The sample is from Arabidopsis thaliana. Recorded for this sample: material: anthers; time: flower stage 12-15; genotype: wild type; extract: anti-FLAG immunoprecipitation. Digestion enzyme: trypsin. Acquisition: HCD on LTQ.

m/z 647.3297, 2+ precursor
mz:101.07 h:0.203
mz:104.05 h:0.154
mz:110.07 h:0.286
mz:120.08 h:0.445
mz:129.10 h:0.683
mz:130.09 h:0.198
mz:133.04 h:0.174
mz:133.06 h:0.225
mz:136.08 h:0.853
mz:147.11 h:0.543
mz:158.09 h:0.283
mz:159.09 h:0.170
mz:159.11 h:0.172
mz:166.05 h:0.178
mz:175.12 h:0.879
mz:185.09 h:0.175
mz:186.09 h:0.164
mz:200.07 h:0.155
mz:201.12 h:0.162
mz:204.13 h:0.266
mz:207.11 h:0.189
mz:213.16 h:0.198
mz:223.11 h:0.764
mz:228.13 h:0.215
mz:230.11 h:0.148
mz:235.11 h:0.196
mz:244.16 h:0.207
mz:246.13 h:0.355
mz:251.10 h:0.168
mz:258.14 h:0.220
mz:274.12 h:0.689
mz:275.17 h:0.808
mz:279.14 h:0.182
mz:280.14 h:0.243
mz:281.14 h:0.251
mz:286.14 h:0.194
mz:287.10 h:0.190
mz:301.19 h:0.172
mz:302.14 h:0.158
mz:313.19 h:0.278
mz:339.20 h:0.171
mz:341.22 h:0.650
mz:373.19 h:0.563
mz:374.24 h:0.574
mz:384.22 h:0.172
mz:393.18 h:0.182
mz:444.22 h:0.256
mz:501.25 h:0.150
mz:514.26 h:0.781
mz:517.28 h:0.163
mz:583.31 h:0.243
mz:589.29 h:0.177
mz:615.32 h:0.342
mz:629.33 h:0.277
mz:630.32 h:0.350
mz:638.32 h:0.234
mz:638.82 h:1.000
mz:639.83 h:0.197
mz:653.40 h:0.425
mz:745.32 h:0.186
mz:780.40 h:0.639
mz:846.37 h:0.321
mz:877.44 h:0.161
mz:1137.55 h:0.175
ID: RLEDAGYAVGSR
Posterior probability: 0.90
PTMs: none; Precursor error: -1.9 ppm; Intensity explained: 25%; Protein match: Trafficking protein particle complex subunit (TRAPPC5, Q9FGU1); Residues the ladder does not order: L2-D4, A5-S11
Matched peaks:
m/z 175.12: y1 +R
m/z 780.40: y8
m/z 1137.55: y11 +LED
m/z 514.26: b4
m/z 158.09: y1-NH3
m/z 302.14: y3-NH3
m/z 638.32: p-H2O(2+)
m/z 638.82: p-NH3(2+)
m/z 228.13: internal-AVG
m/z 136.08: immonium Y